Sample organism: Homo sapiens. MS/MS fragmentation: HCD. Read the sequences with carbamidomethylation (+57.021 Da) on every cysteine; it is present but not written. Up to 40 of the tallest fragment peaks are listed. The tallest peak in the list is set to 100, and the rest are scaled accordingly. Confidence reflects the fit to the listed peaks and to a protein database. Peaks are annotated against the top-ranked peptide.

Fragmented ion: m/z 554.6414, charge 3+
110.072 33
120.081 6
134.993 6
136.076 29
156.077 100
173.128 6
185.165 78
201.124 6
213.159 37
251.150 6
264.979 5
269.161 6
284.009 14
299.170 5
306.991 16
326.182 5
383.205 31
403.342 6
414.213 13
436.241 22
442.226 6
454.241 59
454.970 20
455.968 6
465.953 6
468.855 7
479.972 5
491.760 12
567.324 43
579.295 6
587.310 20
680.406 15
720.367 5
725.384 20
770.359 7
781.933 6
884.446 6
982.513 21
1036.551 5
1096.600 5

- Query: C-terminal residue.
  That is histidine (H).

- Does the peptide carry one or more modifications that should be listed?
  No modification to report.

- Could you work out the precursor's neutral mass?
  1660.902 Da = 3 × (m/z − 1.00728).

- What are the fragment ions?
  156.077 [y(1)] | 269.161 [y(2)] | 326.182 [y(3)] | 383.205 [y(4)] | 454.241 [y(5)] | 567.324 [y(6)] | 680.406 [y(7)] | 1036.551 [y(10)] | 587.310 [y(11)^2] | 725.384 [y(13)^2] | 781.933 [y(14)^2] | 213.159 [b(2)] | 982.513 [b(8)] | 491.760 [b(8)^2] | 251.150 [y(2)-H2O] | 185.165 [a(2)] | 299.170 [LAGG internal] | 414.213 [YLH internal] | 110.072 [imm(H)] | 136.076 [imm(Y)]

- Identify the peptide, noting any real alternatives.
  VLYLHNNQLLAGGLH (confidence 99%)

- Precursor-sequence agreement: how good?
  Calculated m/z 554.6423 implies an error of -1.5 ppm.

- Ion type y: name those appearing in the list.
  y1, y2, y3, y4, y5, y6, y7, y10, y11, y13 and y14.